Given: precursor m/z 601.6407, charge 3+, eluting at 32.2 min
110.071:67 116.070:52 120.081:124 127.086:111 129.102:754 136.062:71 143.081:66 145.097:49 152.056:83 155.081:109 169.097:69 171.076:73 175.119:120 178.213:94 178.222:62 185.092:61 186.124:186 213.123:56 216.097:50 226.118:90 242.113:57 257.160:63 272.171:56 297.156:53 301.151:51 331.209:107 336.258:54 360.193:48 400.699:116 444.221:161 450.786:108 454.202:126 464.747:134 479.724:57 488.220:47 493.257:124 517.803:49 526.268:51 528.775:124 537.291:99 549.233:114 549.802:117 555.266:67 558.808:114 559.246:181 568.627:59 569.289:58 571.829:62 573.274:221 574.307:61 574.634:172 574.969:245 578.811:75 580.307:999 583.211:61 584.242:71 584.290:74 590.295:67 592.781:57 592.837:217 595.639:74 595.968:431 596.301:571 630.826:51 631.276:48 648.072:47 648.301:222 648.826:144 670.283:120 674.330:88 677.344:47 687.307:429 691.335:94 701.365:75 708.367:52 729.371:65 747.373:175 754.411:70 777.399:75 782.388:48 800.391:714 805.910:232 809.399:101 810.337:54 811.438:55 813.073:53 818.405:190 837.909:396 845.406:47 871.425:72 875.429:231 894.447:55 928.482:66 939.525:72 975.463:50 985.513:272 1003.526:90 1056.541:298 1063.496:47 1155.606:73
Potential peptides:
1) KGSEM(+15.99)VVAGKLQDRGPD [0.99]
Modified residues: oxidation on M5
Chemical formula: C74H127N23O27S
Theoretical neutral mass: 1801.8992 Da
Explained intensity: 59%
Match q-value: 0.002
Protein match: Inter-alpha-trypsin inhibitor heavy chain H4 (ITIH4, Q14624)
Residues: 487-503
Measured neutral mass: 1801.900 Da
Matched peaks:
y4: 444.22
y5: 559.25
y6: 687.31
y7: 800.39
y7^2: 400.70
y8: 928.48
y8^2: 464.75
y9: 985.51
y9^2: 493.26
y10: 1056.54
y10^2: 528.78
y11: 1155.61
y13^2: 701.37
y15^2: 809.40
y16^2: 837.91
b2: 186.12
b5: 549.23
b6: 648.30
b7: 747.37
b8: 818.41
b9: 875.43
b10: 1003.53
b11^2: 558.81
y6-17: 670.28
y15-64^2: 777.40
y16-64^2: 805.91
b2-17: 169.10
b6-17: 631.28
b8-64: 754.41
b10-64: 939.53
b11-18^2: 549.80
precursor-64^3: 580.31
precursor-18^3: 595.64
precursor-17^3: 595.97
int GP-28: 127.09
int GP: 155.08
int AGK: 257.16
precursor-17^3 iso1: 596.30

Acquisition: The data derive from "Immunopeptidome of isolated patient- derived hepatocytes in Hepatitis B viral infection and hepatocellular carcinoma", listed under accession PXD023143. The sample was obtained from Homo sapiens. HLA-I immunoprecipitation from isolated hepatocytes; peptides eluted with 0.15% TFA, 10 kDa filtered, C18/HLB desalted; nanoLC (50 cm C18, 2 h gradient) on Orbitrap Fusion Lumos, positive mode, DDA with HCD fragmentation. Conditions of this sample: extract: HLA-I bound peptides (immunoprecipitation). Protease: none. Note that the data were acquired on Orbitrap Fusion Lumos with HCD fragmentation.